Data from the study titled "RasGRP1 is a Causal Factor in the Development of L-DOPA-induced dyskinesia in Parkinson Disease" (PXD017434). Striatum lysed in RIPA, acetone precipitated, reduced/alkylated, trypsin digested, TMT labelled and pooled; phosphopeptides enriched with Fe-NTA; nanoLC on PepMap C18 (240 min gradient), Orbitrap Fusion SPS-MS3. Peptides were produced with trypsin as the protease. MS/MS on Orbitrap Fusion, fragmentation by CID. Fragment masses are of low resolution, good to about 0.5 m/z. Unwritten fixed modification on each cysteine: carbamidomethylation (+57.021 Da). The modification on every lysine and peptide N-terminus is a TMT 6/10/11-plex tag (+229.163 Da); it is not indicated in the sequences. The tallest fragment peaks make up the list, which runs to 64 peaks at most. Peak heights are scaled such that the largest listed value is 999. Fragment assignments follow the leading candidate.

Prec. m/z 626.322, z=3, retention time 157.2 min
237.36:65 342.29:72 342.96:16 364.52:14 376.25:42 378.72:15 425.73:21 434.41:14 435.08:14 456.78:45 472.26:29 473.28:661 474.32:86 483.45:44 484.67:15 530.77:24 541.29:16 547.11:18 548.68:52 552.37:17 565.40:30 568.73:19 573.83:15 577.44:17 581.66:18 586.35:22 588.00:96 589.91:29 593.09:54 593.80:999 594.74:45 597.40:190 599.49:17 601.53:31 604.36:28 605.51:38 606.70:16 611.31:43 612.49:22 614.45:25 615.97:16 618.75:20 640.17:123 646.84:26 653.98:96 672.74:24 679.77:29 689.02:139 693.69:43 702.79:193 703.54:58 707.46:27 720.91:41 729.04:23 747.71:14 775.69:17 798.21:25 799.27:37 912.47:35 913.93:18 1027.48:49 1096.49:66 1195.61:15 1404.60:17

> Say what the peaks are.
376.25 is y1 +K; 473.28 is y2 +P; 237.36 is y2++; 586.35 is y3 +L; 342.29 is y4++ +P; 425.73 is y5++ +S[+79.9663]; 483.45 is y6++ +D; 707.46 is y10++; 799.27 is b5; 912.47 is b6 +L; 456.78 is b6++; 1027.48 is b7 +D; 1404.60 is b10 +S[+79.9663]PL; 530.77 is y7-H2O++; 1096.49 is b8-H3PO4; 653.98 is b10-H3PO4++; 597.40 is y8++ or b9-H3PO4++; 702.79 is b10++ or b11-H3PO4++; 593.80 is precursor-H3PO4+++; 474.32 is y2 M+1

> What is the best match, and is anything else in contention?
SFYGDLDS[+79.9663]PLPK
Confidence: 99%

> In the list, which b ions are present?
b5, b6, b7 and b10.

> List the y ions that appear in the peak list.
y1, y2, y3, y4, y5, y6 and y10.

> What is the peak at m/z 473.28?
The annotation at m/z 473.28 is y2, which stands for the last 2 residues (PK), charge 1+.